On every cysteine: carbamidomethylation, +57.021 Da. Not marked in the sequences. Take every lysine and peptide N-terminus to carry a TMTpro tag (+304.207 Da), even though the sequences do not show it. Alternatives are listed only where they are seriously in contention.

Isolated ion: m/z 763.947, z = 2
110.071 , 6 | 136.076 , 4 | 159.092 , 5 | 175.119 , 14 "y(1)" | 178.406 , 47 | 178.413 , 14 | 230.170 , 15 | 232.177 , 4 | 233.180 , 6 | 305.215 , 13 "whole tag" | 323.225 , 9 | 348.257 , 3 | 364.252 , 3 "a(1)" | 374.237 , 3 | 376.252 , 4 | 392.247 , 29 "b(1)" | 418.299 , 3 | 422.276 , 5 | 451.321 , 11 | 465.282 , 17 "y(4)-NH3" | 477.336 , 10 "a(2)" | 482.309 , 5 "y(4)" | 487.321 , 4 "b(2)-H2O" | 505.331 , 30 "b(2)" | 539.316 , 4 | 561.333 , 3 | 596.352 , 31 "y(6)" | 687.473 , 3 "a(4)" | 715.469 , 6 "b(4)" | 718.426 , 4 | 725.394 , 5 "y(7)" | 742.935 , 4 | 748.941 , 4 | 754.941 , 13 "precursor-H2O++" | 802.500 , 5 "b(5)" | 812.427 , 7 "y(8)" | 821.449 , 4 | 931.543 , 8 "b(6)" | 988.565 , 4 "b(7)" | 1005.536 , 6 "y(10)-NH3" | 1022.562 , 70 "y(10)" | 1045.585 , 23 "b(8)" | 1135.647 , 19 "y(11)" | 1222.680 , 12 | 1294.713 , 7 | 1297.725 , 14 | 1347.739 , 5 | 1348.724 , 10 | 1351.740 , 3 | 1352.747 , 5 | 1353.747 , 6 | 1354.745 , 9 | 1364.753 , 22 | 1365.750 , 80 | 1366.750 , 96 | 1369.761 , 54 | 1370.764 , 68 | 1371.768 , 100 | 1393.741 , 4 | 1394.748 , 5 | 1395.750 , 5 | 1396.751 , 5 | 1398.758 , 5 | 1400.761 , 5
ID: SLPLSEGGPPLR (very high)
Molecular formula: C62[13C]7H116N16[15N]2O20
Monoisotopic mass: 1525.8789 Da
Share of listed intensity explained: 32%
Bond coverage: 8 of 11
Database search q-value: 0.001
From protein: Msx2-interacting protein (SPEN, Q96T58)
Protein positions: 3537-3548
Precursor neutral mass: 1525.879 Da
Residues whose order the peaks leave open: P3-L4, P9-L11

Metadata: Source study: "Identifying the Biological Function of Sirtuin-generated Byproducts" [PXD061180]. Sample organism: Homo sapiens. Experimental condition: strain: HCT116; material: cell lysate; extract: soluble fraction after 48-58 °C heat gradient; multiplexed treatments: water control, O-acetyl-ADP-ribose, ADP-ribose, nicotinamide, NAD, AMP (1 mM each). Protein cleavage by trypsin. Instrument = Orbitrap Fusion Lumos; fragmentation = HCD.